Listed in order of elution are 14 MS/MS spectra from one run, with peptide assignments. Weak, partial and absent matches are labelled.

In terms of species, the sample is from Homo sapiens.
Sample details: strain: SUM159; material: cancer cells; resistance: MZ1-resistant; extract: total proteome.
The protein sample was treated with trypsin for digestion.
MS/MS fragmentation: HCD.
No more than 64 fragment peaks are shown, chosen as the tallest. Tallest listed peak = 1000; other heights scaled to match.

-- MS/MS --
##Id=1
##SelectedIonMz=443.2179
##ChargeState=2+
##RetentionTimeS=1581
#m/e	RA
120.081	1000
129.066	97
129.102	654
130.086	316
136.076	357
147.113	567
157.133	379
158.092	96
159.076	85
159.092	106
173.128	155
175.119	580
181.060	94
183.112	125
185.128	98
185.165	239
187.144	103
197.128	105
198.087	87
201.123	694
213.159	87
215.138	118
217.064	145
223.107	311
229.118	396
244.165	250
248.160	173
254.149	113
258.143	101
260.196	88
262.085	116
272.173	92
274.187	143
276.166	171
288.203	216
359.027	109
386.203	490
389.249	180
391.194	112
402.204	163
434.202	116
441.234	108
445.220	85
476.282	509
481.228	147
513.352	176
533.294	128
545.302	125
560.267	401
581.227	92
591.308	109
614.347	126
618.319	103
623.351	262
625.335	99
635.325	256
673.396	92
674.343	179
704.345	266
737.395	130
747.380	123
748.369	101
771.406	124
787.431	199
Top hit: M[Oxidation]NFSTLR picked at isotope +1
Certainty: confident, 99%
Fragment annotation:
120.081,imm. F
175.119,y1
476.282,y4
623.351,y5
288.203,y2
389.249,y3
737.395,y6
262.085,b2
434.202,precursor-17(2+)
158.092,y1-17
198.087,b2-64

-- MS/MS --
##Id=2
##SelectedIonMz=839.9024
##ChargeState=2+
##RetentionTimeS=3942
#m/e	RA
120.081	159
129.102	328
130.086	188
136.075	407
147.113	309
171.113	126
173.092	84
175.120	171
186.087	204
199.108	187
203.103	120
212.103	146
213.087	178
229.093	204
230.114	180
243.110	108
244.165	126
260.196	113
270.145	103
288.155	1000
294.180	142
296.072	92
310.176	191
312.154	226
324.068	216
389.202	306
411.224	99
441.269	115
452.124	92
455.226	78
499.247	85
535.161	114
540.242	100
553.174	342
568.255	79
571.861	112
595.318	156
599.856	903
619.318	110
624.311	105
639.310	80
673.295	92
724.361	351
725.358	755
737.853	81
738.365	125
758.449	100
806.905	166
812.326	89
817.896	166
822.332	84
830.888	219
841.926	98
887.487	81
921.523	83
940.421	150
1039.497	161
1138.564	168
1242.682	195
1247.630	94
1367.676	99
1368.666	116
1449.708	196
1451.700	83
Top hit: TTYDQM[Oxidation]YNDLLRK picked at isotope +2
Certainty: tentative, 60%
Fragment annotation:
136.075,imm. Y
129.102,y1-18
147.113,y1
130.086,y1-17
806.905,precursor-64(2+)
203.103,b2
758.449,y6
1247.630,y10-64
921.523,y7
737.853,y11(2+)

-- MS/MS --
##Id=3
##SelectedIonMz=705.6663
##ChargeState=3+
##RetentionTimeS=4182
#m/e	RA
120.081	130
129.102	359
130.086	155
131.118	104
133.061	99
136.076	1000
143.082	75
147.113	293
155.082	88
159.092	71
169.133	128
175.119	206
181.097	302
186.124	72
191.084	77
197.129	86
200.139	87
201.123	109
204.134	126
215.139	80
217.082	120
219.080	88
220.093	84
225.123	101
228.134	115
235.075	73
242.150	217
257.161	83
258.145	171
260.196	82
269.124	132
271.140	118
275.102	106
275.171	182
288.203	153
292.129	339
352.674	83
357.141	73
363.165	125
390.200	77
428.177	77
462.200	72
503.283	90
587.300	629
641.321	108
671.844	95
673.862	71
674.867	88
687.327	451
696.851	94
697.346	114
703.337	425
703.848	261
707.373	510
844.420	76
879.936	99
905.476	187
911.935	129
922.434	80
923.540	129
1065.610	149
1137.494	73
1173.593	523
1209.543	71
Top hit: YQAYM[Oxidation]SNLESHSAILDQK picked at isotope +1
Certainty: fairly confident, 90%
Fragment annotation:
136.076,imm. Y
129.102,y1-18
292.129,b2
147.113,y1
275.171,y2
258.145,y2-17
130.086,y1-17
911.935,y16(2+)
363.165,b3
275.102,b2-17
879.936,y16-64(2+)
503.283,y4
257.161,y2-18
390.200,y3
462.200,int. M[Oxidation]SNL

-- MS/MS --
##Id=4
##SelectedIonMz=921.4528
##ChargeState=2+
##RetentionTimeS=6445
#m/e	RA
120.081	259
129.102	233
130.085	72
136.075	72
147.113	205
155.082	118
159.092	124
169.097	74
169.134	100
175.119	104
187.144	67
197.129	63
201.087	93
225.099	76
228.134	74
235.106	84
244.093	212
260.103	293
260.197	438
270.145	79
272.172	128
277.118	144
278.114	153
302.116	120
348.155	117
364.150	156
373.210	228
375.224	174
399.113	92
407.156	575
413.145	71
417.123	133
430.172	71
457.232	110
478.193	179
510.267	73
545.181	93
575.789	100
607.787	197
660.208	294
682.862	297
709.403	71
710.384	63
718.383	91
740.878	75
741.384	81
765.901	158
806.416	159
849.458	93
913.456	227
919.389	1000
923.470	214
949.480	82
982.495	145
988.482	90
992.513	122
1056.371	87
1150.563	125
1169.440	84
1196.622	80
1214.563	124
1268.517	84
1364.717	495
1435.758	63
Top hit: [Carbamyl]-SFEAPATINSASLHPEK
Certainty: fairly confident, 85%
Fragment annotation:
407.156,b3
1364.717,y13
682.862,y13(2+)
260.103,b2-18
120.081,imm. F
129.102,y1-18
373.210,y3
147.113,y1
478.193,b4
278.114,b2
982.495,y9
348.155,int. FEA
718.383,y14(2+)
1196.622,y11
270.145,int. PAT
510.267,y4
130.085,y1-17
1435.758,y14
710.384,y6

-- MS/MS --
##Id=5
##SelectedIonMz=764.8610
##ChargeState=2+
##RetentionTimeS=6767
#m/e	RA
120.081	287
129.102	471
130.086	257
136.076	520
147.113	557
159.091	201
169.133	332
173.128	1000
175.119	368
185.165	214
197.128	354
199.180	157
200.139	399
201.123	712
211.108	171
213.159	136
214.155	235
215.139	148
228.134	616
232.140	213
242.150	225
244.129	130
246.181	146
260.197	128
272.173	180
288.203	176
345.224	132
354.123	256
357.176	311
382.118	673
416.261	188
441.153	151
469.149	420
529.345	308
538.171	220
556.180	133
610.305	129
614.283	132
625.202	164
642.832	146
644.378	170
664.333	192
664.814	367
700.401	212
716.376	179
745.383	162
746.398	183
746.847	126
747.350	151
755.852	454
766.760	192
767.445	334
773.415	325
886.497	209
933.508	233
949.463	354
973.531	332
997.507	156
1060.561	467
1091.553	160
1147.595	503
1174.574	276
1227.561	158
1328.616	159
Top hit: C[Pyro-carbamidomethyl]THSSSIEDLALGR
Certainty: leaning, 75%
Fragment annotation:
382.118,b3
1147.595,y11
1060.561,y10
755.852,precursor-18(2+)
469.149,b4
175.119,y1
973.531,y9
773.415,y7
529.345,y5
354.123,a3
242.150,int. ALG
538.171,b5-18
232.140,y2
886.497,y8
416.261,y4
644.378,y6
625.202,b6-18
441.153,a4
642.832,y12(2+)
556.180,b5
345.224,y3

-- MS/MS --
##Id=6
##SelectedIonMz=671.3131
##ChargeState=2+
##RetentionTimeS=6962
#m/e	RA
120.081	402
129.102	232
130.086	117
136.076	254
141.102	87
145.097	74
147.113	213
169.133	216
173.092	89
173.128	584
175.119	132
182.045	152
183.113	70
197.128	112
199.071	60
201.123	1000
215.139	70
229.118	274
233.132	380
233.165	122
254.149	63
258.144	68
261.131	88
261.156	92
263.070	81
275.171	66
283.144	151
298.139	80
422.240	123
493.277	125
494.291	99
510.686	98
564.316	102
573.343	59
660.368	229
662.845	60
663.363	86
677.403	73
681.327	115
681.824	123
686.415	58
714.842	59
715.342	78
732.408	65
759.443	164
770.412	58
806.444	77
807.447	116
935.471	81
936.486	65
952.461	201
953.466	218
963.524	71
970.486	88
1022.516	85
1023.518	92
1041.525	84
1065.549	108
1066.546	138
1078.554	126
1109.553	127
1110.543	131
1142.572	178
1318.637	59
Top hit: DM[Oxidation]DGFVSGLEVR picked at isotope +1
Certainty: fairly confident, 90%
Fragment annotation:
120.081,imm. F
660.368,y6
759.443,y7
175.119,y1
1078.554,y10
263.070,b2
963.524,y9
199.071,b2-64
573.343,y5

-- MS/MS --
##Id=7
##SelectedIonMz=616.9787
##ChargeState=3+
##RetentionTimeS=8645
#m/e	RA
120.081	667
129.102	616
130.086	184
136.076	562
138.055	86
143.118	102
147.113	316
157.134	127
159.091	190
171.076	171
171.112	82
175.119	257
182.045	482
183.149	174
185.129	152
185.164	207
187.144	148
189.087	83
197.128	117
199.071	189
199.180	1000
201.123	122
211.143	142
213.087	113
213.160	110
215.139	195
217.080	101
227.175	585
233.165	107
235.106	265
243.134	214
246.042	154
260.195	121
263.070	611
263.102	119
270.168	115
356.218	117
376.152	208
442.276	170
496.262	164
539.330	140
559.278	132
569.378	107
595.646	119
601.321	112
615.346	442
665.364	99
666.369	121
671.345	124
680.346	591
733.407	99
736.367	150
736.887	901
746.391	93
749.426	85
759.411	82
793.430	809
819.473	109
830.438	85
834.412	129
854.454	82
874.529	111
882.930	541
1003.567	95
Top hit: DM[Oxidation]LLELEEQLAESRR picked at isotope +1
Certainty: fairly confident, 90%
Fragment annotation:
736.887,y12(2+)
793.430,y13(2+)
263.070,b2
680.346,y11(2+)
175.119,y1
376.152,b3
199.071,b2-64
559.278,y9(2+)
671.345,y11-18(2+)
356.218,int. LLE

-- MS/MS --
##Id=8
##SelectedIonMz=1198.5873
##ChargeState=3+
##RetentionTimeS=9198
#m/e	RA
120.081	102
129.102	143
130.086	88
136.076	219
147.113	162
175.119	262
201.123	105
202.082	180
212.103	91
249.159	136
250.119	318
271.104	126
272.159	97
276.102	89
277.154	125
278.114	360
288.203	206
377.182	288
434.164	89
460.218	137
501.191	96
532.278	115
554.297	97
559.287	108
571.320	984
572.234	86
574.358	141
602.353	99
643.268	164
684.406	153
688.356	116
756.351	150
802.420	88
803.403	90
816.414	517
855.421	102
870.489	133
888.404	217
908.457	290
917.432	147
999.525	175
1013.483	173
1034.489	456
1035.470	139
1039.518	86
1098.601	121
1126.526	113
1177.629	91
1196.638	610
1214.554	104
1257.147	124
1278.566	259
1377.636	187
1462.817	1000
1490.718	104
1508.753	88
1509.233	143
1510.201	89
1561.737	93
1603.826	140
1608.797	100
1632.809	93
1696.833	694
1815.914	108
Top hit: NYVTVM[Oxidation]QNNPLTSGLEPSPPQC[Carbamidomethyl]DYIRPSLTGK picked at isotope +1
Certainty: leaning, 75%
Other contenders: NYVTVM[Oxidation]QN[Deamidated]NPLTSGLEPSPPQC[Carbamidomethyl]DYIRPSLTGK [doubtful, 5%]; NYVTVM[Oxidation]QNN[Deamidated]PLTSGLEPSPPQC[Carbamidomethyl]DYIRPSLTGK [doubtful, 5%]
Deamidation and a 13C precursor both add about 1 Da.
Fragment annotation (first sequence):
816.414,y14(2+)
278.114,b2
250.119,a2
908.457,y16(2+)
377.182,b3
136.076,imm. Y
147.113,y1
129.102,y1-18
460.218,b4-18
1257.147,y23(2+)
1815.914,y16
559.287,b5-18
201.123,y4-17(2+)
1608.797,y29(2+)
602.353,y6
272.159,int. LTG
1508.753,y27(2+)
130.086,y1-17

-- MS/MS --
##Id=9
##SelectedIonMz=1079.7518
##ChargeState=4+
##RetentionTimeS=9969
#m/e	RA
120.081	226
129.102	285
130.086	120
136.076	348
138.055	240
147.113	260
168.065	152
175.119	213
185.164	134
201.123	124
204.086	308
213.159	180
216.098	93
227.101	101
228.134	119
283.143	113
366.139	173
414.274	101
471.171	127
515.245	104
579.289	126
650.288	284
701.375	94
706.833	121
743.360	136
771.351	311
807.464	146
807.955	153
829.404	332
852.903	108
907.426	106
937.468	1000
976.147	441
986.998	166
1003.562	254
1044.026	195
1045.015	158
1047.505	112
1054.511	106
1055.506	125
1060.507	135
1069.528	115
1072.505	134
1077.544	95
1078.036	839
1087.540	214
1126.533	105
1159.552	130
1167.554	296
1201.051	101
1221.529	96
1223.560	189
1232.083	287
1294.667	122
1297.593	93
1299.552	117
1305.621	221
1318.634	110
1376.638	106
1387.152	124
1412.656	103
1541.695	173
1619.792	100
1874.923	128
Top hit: SAGAEVKGEPEEDLEYFEC[Carbamidomethyl]SNVPVSTINHAFSSSEAGIEK picked at isotope +2
Certainty: fairly confident, 90%
Fragment annotation:
937.468,y18(2+)
136.076,imm. Y
829.404,b9
771.351,b15(2+)
1167.554,y22(2+)
1232.083,y23(2+)
129.102,y1-18
650.288,b13(2+)
147.113,y1
120.081,imm. F
1305.621,y24(2+)
1087.540,y21(2+)
1044.026,y20(2+)
1223.560,b34(3+)
1541.695,b15
986.998,y19(2+)
471.171,int. PEED
1055.506,b11
1387.152,y25(2+)
706.833,b14(2+)
130.086,y1-17
228.134,int. IN
1299.552,b13
1054.511,y10
1376.638,y13
907.426,y9
515.245,b6
1412.656,b14
227.101,int. EP
216.098,b3

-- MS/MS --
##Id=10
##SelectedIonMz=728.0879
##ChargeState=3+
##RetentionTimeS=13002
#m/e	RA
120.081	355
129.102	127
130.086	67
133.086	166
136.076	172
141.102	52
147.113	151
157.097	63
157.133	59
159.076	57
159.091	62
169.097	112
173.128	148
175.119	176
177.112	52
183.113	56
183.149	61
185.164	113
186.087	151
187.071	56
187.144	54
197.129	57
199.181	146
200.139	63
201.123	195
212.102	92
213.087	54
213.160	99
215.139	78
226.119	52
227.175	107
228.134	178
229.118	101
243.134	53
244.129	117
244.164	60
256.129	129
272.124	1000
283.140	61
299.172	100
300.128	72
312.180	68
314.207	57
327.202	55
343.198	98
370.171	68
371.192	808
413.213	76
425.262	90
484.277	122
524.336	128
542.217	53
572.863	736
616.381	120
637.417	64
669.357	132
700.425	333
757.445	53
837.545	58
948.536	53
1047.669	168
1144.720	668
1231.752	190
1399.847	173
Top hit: [Carbamyl]-DIVINANPASPPLSLLVLHR
Certainty: fairly confident, 85%
Fragment annotation:
272.124,b2
371.192,b3
572.863,y10(2+)
1144.720,y10
700.425,y13(2+)
201.123,int. LS
1231.752,y11
228.134,int. IN
175.119,y1
1399.847,y13
1047.669,y9
186.087,int. NA
173.128,int. LS-28
199.181,int. LL-28
669.357,b6
256.129,int. PAS
524.336,y4
484.277,b4
616.381,y11(2+)
244.129,a2
185.164,int. IV-28
169.097,int. PA
227.175,int. LL
299.172,int. INA
213.160,int. IV
343.198,a3
212.102,int. NP
425.262,y3
413.213,int. INAN
300.128,int. NAN
312.180,y2
370.171,int. NPAS
637.417,y5
200.139,int. IN-28
283.140,int. ANP
314.207,int. LSL
159.076,int. AS
183.113,int. LS-18
327.202,int. VIN
757.445,y14(2+)
141.102,int. PA-28

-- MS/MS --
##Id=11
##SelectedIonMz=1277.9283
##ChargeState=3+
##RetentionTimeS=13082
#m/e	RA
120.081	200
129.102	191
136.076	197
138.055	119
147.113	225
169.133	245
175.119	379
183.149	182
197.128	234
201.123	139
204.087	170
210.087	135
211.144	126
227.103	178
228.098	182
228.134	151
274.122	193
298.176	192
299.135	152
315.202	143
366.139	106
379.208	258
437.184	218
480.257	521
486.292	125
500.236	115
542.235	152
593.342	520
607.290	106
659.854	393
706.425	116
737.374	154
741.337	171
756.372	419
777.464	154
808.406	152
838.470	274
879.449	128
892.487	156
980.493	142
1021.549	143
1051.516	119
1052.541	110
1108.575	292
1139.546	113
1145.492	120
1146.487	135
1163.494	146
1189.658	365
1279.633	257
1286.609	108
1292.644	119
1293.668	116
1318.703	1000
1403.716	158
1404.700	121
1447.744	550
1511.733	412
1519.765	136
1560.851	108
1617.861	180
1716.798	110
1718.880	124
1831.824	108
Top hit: TSESITSNEDVSPDVC[Carbamidomethyl]DEFTGIEPLSEDAIITGFR picked at isotope +1
Certainty: fairly confident, 90%
Fragment annotation:
1318.703,y12
1447.744,y13
480.257,y4
593.342,y5
659.854,y12(2+)
175.119,y1
1108.575,y10
379.208,y3
120.081,imm. F
298.176,int. PLS
183.149,int. PL-28
1617.861,y15
227.103,int. EP
892.487,y8
777.464,y7
1163.494,b11
201.123,int. SI
1146.487,b11-17
211.144,int. PL
1718.880,y16
1145.492,b11-18
706.425,y6
500.236,b5-18
1560.851,y14

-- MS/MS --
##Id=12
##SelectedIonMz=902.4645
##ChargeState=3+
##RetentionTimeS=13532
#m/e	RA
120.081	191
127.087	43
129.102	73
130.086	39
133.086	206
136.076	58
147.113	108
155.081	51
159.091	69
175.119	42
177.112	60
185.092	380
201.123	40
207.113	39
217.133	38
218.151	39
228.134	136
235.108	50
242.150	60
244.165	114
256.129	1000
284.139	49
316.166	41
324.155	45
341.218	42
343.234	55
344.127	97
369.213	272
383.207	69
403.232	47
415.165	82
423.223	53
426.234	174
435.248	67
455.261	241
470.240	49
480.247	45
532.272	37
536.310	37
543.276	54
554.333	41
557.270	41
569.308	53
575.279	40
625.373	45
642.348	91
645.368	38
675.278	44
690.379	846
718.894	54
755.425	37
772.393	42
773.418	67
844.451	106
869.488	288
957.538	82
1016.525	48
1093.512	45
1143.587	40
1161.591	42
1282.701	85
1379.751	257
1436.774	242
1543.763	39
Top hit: SFGTTVSPWVVPMDALM[Oxidation]PFAVPNPK picked at isotope +1
Certainty: fairly confident, 90%
Fragment annotation:
869.488,y8
455.261,y4
120.081,imm. F
228.134,y4(2+)
244.165,y2
147.113,y1
344.127,int. PMD
415.165,int. PMDA
129.102,y1-18
159.091,imm. W
383.207,int. PWV
435.248,y8(2+)
235.108,b2
470.240,int. VSPW
1016.525,y9
625.373,y6
1161.591,b11
772.393,y14(2+)
316.166,int. PFA
554.333,y5
1143.587,b11-18
575.279,b6-18
207.113,a2
130.086,y1-17
1543.763,y14

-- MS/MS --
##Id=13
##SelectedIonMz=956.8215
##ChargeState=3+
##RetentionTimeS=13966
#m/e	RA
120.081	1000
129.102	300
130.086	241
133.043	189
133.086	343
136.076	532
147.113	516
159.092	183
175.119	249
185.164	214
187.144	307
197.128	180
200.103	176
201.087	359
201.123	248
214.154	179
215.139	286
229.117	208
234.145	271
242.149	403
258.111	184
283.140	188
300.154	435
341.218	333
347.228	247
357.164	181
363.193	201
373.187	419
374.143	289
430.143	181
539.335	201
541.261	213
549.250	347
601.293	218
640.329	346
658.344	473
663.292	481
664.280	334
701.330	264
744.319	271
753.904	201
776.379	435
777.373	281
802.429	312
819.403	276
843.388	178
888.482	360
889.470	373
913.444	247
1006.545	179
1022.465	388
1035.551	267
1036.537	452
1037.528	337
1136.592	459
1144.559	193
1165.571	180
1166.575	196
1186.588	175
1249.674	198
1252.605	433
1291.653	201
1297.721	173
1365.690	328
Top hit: QLVTSEPEM[Oxidation]IGAEVISEFLINGEESK picked at isotope +3
Certainty: confident, 98%
Fragment annotation:
120.081,imm. F
147.113,y1
663.292,y6
658.344,b6
1036.537,y9
776.379,y7
300.154,int. AEV
1252.605,y11
242.149,b2
889.470,y8
549.250,y5
640.329,b6-18
341.218,b3
1365.690,y12
129.102,y1-18
234.145,y2
130.086,y1-17
363.193,y3
1166.575,y10 13C
1144.559,b10
258.111,int. GAE
1165.571,y10
214.154,a2

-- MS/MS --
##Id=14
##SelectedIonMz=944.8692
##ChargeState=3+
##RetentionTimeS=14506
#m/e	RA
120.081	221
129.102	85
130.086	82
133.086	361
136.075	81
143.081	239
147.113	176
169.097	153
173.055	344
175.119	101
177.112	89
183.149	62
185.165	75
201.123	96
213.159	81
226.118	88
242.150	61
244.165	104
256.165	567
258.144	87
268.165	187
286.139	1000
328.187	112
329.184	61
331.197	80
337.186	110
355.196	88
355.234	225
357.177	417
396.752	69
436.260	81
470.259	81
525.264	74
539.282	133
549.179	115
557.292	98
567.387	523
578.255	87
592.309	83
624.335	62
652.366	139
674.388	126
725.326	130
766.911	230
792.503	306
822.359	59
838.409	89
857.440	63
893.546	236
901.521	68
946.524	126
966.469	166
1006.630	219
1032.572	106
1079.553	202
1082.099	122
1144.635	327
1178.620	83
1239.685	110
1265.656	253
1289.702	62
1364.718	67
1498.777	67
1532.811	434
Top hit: [Carbamyl]-VLVDSLVEDDRTLQSLLTPQPPLLK
Certainty: fairly confident, 85%
Fragment annotation:
256.165,b2
567.387,y5
792.503,y7
143.081,b1
893.546,y8
355.234,b3
1006.630,y9
147.113,y1
652.366,b6-18
539.282,b5-18
1082.099,y19(2+)
328.187,int. LVD
1239.685,y22(2+)
1032.572,y18(2+)
557.292,b5
129.102,y1-18
130.086,y1-17
470.259,b4
396.752,y7(2+)
1498.777,b13
857.440,b15(2+)
329.184,int. LQS